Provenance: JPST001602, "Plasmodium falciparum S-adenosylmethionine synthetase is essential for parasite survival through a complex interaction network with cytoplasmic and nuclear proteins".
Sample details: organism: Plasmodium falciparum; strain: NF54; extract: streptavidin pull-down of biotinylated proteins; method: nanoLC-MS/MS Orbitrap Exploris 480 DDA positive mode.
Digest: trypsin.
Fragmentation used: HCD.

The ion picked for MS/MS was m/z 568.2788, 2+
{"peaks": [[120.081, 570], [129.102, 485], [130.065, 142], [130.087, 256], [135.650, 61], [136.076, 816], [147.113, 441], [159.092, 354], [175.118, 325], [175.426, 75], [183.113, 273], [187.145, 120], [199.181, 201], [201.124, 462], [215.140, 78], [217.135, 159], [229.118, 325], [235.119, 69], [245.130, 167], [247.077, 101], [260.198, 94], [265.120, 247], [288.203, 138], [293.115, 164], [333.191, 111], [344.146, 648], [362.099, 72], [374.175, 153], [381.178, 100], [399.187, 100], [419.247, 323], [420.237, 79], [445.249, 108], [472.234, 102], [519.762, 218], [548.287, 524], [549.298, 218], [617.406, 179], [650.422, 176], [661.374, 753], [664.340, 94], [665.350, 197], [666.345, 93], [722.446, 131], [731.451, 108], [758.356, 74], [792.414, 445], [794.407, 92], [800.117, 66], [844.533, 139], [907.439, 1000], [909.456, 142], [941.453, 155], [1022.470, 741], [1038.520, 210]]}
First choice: LDDMLEMLR (prob. 0.99)
Formula: C47H82N12O16S2 | Error: +1.5 ppm | Measured neutral mass: 1134.543 Da
Peak annotations:
- y1, 175.12
- y2, 288.20
- y3, 419.25
- y4, 548.29
- y5, 661.37
- y6, 792.41
- y7, 907.44
- y8, 1022.47
- b2, 229.12
- b3, 344.15
- a2, 201.12
- int DM, 247.08
- int MLE, 374.18